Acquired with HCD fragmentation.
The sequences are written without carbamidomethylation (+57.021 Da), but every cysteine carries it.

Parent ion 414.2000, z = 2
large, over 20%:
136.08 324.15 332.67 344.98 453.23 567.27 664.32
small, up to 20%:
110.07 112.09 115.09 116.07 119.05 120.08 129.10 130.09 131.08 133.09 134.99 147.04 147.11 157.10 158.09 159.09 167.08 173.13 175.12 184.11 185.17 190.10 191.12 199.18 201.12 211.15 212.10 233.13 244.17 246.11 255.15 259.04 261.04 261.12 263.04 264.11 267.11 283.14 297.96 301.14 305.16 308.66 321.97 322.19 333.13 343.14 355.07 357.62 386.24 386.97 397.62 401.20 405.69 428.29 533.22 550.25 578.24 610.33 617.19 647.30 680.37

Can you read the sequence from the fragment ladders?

From precursor m/z 414.2000 and charge 2+, the neutral mass comes to 826.385 Da.

The y-ion series, read from the C-terminus, with a start of 19.018 (water plus a proton):
y1 175.12: +156.10 = R
y2 322.19: +147.07 = F
y3 453.23: +131.04 = M
y4 567.27: +114.04 = N
y5 664.32: +97.05 = P
Mass difference, last y ion to MH+: 163.07 = Y

Assigned peptide YPNMFR, theoretical mass 826.380 Da.

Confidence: 0.99
Ions assigned: {"136.08": "immonium Y", "567.27": "y4", "664.32": "y5", "332.67": "y5²⁺", "453.23": "y3", "324.15": "y5-NH3²⁺", "175.12": "y1", "120.08": "immonium F", "550.25": "y4-NH3", "322.19": "y2", "212.10": "internal PN", "233.13": "a2", "647.30": "y5-NH3", "261.12": "b2", "405.69": "prec-NH3²⁺", "184.11": "internal PN-CO", "305.16": "y2-NH3", "158.09": "y1-NH3", "112.09": "immonium R-NH3"}